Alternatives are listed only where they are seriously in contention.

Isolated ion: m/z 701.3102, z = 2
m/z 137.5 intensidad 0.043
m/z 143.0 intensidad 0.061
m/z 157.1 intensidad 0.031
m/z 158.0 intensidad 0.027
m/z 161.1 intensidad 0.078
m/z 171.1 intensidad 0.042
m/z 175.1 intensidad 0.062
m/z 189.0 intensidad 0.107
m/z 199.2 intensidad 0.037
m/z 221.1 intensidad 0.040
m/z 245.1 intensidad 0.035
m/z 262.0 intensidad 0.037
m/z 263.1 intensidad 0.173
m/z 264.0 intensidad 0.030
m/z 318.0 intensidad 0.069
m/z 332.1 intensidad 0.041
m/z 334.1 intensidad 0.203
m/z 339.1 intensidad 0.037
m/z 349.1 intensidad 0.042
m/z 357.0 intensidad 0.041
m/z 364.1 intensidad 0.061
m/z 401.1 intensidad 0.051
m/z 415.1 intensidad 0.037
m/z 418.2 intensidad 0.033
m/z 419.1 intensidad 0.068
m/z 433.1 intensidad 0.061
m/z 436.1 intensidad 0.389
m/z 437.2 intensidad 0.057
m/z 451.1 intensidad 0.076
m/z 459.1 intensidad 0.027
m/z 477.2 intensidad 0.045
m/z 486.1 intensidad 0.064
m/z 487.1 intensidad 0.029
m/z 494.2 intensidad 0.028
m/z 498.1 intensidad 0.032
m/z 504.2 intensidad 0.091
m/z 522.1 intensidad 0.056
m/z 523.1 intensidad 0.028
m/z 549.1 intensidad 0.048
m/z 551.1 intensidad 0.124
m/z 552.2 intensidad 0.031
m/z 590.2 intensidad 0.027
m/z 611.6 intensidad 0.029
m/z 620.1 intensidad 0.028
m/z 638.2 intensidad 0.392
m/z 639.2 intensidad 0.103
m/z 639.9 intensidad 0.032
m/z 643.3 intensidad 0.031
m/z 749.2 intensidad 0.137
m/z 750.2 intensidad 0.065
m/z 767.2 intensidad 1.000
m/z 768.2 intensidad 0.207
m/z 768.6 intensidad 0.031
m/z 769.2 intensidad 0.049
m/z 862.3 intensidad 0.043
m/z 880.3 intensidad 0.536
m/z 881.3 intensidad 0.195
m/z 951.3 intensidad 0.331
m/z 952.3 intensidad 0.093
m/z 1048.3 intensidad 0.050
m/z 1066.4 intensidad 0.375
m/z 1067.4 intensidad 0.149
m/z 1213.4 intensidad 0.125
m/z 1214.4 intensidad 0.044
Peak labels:
y1 175.1
y2 262.0
y3 349.1
y4 436.1
y5 551.1
y6 638.2
y7 767.2
y8 880.3
y9 951.3
y10 1066.4
y11 1213.4
b2 189.0
b4 451.1
b5 522.1
y1-H2O 157.1
y2-NH3 245.1
y3-NH3 332.1
y4-H2O 418.2
y4-NH3 419.1
y7-H2O 749.2
y8-H2O 862.3
b2-H2O 171.1
b3-H2O 318.0
b4-H2O 433.1
b5-H2O 504.2
a2 161.1
a5 494.2
y4 13C 437.2
y5 13C 552.2
y6 13C 639.2
y7 13C 768.2
y8 13C 881.3
y9 13C 952.3
y10 13C 1067.4
y11 13C 1214.4
Best candidate: STFDAIESDSSSR
Estimated probability: 99%
Modified residues: none | Theoretical neutral mass: 1400.6056 Da | Bonds covered: 11 of 12 | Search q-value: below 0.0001 | Organism: Trichodesmium erythraeum | Precursor neutral mass: 1400.606 Da | Order taken from the database: S1-T2

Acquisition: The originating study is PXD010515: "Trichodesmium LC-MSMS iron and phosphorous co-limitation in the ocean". Source organism: Trichodesmium erythraeum IMS101. Sample conditions: strain: IMS101. Peptides were generated by digestion with trypsin. Measurements were performed with Orbitrap Fusion as the instrument. Low-resolution MS/MS; allow 0.5 m/z on fragment masses.